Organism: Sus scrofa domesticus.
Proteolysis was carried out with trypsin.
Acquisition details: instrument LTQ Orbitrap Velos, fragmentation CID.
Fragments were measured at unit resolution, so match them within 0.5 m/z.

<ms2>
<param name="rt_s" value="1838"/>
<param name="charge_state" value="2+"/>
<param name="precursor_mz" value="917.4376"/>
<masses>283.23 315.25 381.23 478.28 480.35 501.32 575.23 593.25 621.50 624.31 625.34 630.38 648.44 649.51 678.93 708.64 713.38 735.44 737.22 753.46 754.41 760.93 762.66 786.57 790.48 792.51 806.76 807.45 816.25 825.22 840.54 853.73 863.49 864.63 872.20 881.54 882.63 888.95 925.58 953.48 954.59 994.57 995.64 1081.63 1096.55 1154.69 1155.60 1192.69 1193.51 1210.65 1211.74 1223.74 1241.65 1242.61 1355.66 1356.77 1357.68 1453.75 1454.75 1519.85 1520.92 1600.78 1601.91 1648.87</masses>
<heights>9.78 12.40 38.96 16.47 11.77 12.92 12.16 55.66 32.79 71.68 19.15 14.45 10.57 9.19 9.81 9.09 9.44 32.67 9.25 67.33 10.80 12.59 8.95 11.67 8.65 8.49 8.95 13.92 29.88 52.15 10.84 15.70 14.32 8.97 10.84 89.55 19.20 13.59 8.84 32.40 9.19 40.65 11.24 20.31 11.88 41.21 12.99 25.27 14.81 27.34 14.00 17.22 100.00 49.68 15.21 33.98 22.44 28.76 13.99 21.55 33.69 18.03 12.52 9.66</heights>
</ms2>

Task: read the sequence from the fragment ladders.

A precursor at m/z 917.4376 with charge 2+ means a neutral mass of 1832.861 Da.

Take water plus a proton (19.018) as the start and read the y series from the C-terminus:
y ion 381.23: +362.21 = an unresolved gap
y ion 480.35: +99.12 = V
y ion 624.31: +143.96 = a gap that could be G + S
y ion 753.46: +129.15 = E
y ion 881.54: +128.08 = K/Q
y ion 994.57: +113.03 = L/I
y ion 1154.69: +160.12 = C(+57.02)
y ion 1241.65: +86.96 = S
y ion 1356.77: +115.12 = D
y ion 1519.85: +163.08 = Y
y ion 1648.87: +129.02 = E
From the final y ion to the full peptide (MH+): 185.00 = a gap that could be A + N, or G + K/Q

The b series goes from the N-terminus, and its starting value is a proton (1.007):
b ion 315.25: +314.24 = a gap that could be K/Q + W
b ion 478.28: +163.03 = Y
b ion 593.25: +114.97 = D
b ion 840.54: +247.29 = a gap that could be C(+57.02) + S
b ion 953.48: +112.94 = L/I
b ion 1081.63: +128.15 = K/Q
b ion 1210.65: +129.02 = E
b ion 1453.75: +243.10 = a gap that could be D + K/Q, or E + N, or G + W, or R + S
b ion 1600.78: +147.03 = F
From the final b ion to the whole peptide (MH+ minus water): 215.08 = a gap that could be K/Q + S, or N + T

Reading, N- to C-terminus: {185.00}EYDSC[+57.0215]L(K/Q)E{143.96}VF{215.08} (unresolved stretches are given as masses). L is written for L/I.

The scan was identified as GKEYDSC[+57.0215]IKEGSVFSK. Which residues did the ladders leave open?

GK weighs 185.116, for the gap of 185.00.
GS weighs 144.053, for the gap of 143.96.
SK weighs 215.127, for the gap of 215.08.
Whole peptide: calculated 1832.861 Da, measured 1832.861.

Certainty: 0.99
Peak annotations:
315.25: b3+
381.23: y3+
478.28: b4+
480.35: y4+
575.23: b5-H2O+
593.25: b5+
621.50: y11++
624.31: y6+
625.34: y6+ 13C
678.93: y12++
735.44: y7-H2O+
753.46: y7+
754.41: y7+ 13C
825.22: y14++
840.54: b7+
863.49: y8-H2O+
864.63: y8-H2O+ 13C
881.54: y8+
882.63: y8+ 13C
888.95: y15++
953.48: b8+
954.59: b8+ 13C
994.57: y9+
995.64: y9+ 13C
1081.63: b9+
1154.69: y10+
1155.60: y10+ 13C
1192.69: b10-H2O+
1193.51: b10-H2O+ 13C
1210.65: b10+
1211.74: b10+ 13C
1241.65: y11+
1242.61: y11+ 13C
1356.77: y12+
1357.68: y12+ 13C
1453.75: b13+
1454.75: b13+ 13C
1519.85: y13+
1600.78: b14+
1601.91: b14+ 13C
1648.87: y14+